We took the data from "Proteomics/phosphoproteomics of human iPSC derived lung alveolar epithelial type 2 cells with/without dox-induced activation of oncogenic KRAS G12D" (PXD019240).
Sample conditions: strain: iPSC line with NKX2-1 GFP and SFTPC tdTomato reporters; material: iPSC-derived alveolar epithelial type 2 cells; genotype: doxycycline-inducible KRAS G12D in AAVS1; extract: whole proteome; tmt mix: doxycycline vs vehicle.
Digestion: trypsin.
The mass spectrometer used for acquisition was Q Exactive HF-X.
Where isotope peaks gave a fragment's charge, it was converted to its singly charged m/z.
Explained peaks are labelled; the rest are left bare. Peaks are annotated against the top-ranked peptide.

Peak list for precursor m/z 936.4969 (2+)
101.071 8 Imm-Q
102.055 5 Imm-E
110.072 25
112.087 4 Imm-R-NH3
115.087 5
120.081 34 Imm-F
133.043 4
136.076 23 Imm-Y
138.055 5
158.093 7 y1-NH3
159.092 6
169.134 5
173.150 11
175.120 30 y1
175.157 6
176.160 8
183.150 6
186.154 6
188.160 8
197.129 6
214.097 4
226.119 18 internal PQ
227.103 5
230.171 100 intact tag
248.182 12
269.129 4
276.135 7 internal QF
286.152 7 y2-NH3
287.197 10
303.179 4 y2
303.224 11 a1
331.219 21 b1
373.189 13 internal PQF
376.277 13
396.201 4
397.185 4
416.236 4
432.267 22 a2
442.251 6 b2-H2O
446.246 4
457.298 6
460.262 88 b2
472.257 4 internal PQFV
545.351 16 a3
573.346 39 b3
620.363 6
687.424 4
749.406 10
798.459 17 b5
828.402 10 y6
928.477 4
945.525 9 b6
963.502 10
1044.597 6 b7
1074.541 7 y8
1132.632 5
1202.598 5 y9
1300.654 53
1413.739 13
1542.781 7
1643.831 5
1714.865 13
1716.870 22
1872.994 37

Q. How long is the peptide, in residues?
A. The peptide is 13 residues long.

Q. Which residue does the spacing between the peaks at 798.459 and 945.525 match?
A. The residue mass of phenylalanine (F) is 147.068, which matches the gap of 147.066.

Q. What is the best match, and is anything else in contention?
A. [TMT6plex]-TELPQFVSYFQQR
Conf.: 99%

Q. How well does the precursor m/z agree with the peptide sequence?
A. m/z calculated: 936.4963. Resulting error: +0.6 ppm.